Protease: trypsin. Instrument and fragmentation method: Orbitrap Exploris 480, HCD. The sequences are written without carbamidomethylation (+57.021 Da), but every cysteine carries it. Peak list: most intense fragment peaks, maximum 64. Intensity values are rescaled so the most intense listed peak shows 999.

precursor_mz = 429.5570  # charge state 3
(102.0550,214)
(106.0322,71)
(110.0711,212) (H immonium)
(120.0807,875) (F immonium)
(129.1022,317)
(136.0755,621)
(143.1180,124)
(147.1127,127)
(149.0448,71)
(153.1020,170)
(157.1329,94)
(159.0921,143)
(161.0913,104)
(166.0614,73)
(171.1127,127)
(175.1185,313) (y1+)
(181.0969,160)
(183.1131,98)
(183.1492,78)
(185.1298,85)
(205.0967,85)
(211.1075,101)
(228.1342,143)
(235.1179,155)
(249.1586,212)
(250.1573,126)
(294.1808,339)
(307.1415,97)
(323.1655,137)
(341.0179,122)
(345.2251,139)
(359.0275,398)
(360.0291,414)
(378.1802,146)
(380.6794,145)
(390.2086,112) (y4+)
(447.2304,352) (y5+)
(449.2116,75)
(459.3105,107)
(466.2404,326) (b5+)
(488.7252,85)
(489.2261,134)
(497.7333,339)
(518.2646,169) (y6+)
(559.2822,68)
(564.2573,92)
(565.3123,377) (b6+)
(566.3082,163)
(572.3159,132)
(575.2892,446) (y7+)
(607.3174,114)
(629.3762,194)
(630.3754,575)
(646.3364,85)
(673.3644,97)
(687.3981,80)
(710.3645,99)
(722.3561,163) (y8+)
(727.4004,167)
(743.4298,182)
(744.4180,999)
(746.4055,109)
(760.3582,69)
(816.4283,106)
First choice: HGTAVVFGAGGASR
Match confidence: 99%
Mods: none
Formula: C55H87N19O17
Calculated monoisotopic mass: 1285.6527 Da
Precursor error: -2.8 ppm
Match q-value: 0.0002
Measured neutral mass: 1285.649 Da